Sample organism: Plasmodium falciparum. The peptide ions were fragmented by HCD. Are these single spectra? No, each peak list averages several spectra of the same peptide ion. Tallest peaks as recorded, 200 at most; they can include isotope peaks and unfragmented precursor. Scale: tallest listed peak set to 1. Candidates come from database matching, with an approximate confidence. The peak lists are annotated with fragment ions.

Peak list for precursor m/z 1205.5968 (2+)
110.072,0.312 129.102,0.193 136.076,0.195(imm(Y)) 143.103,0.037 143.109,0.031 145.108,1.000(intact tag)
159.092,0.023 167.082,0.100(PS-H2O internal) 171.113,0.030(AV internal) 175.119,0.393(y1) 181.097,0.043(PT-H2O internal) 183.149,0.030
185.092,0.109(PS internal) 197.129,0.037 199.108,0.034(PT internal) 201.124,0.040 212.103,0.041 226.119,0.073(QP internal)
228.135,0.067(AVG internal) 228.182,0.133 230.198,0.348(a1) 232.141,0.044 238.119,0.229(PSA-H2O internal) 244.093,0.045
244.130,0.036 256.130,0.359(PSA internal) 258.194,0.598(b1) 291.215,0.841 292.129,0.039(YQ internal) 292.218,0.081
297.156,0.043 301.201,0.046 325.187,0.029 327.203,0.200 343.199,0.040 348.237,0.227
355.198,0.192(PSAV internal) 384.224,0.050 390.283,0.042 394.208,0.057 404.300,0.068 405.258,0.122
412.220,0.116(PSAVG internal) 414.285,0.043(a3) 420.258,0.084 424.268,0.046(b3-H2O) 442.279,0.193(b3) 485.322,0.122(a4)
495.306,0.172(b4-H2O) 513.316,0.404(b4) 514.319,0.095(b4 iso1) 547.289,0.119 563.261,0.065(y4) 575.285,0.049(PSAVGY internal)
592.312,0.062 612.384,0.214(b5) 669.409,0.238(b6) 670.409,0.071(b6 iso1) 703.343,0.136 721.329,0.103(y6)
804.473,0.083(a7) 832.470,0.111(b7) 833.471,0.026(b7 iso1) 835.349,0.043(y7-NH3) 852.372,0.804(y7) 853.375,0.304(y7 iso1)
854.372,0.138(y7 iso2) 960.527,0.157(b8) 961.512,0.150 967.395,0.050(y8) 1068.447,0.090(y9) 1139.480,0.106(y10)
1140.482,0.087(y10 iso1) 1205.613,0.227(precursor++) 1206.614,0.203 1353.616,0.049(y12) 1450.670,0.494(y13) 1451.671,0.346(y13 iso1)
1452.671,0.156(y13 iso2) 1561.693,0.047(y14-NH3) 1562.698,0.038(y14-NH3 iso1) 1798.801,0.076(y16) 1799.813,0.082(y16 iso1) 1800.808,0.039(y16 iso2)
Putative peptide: [+144.1021]-IPSAVGYQPTLATDMGTMQER
ID confidence: confident
Modified residues: an iTRAQ 4-plex tag on the N-terminus | Molecular formula: C100[13C]3H168N27[15N]O34S2 | Monoisotopic mass: 2409.1790 Da | Matched intensity: 72% | Residues the ladder does not order: P2-S3, T10-L11, G16-T17, M18-E20